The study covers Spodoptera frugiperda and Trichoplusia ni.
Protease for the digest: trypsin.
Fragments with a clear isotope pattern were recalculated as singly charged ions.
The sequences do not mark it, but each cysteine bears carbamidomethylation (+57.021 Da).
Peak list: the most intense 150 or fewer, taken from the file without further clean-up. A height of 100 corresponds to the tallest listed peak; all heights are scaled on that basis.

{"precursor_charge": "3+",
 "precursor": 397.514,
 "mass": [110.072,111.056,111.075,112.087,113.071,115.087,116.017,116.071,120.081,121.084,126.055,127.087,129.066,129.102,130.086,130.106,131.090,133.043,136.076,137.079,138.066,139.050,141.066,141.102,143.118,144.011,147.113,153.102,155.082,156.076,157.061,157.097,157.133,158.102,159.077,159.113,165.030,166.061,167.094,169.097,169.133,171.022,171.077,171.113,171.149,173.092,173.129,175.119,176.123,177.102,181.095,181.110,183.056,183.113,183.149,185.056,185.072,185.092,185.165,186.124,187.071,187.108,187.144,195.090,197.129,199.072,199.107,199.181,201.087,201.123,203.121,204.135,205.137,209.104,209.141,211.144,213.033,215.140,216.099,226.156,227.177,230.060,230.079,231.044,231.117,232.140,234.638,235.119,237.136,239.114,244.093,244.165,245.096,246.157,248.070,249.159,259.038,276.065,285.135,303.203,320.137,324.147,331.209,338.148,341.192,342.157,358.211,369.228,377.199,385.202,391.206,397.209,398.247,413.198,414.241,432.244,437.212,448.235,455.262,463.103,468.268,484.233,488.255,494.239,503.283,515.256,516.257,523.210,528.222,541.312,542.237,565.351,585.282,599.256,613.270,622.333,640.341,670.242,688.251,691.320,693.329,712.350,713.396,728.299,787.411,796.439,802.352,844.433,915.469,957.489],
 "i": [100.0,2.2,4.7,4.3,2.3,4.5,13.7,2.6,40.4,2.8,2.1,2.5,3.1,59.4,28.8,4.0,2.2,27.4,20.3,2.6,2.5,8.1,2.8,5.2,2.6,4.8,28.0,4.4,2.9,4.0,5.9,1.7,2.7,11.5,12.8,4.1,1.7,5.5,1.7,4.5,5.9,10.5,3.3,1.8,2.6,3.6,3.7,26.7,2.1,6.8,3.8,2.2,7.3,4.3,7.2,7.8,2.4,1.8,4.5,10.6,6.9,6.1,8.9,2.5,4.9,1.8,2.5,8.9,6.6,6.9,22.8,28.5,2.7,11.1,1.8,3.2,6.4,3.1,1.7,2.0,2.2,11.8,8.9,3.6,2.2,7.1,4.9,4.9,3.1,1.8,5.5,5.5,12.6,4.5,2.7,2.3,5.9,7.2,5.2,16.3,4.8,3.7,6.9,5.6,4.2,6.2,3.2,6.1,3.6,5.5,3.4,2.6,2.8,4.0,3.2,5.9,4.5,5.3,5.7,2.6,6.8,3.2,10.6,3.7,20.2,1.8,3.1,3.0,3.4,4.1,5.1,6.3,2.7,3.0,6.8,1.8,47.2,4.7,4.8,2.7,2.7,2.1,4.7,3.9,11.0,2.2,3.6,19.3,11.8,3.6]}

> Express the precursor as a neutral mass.
In daltons, 1189.520, from (m/z − 1.00728) × 3.

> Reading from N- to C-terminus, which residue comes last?
It is lysine (K).

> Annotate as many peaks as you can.
110.07 [H immonium], 111.08 [H immonium M+1], 120.08 [F immonium], 121.08 [F immonium M+1], 129.07 [internal AG], 129.10 [y1-H2O+], 130.09 [y1-NH3+], 130.11 [y1-H2O+ M+1], 131.09 [y1-NH3+ M+1], 133.04 [a1+], 147.11 [y1+], 157.10 [internal VG], 159.08 [internal DA-CO], 173.09 [internal AE-CO], 181.11 [internal HA-CO], 186.12 [y2-H2O+], 187.07 [internal DA], 187.11 [y2-NH3+], 201.09 [internal AE], 204.14 [y2+], 205.14 [y2+ M+1], 209.10 [internal HA], 244.09 [internal DAG], 248.07 [a2+], 276.07 [b2+], 285.14 [internal FH], 303.20 [y3+], 320.14 [internal HAE-H2O], 338.15 [internal HAE], 342.16 [internal GFH], 385.20 [y7-H2O++], 432.24 [y4+], 437.21 [internal HAEV], 503.28 [y5+], 622.33 [y6-H2O+], 640.34 [y6+], 670.24 [b6-H2O+], 688.25 [b6+], 787.41 [y7+], 844.43 [y8+], 915.47 [y9+]

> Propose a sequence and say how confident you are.
CDAGFHAEVGK
Chance of being right: 99%

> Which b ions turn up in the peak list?
b2 and b6.

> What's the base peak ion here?
The peak at m/z 110.072 is H immonium: the immonium ion of histidine.

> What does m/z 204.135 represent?
The peak at m/z 204.135 is assigned to y2+, which represents the last 2 residues (GK), charge 1+.

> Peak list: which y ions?
y1, y2, y3, y4, y5, y6, y7, y8 and y9.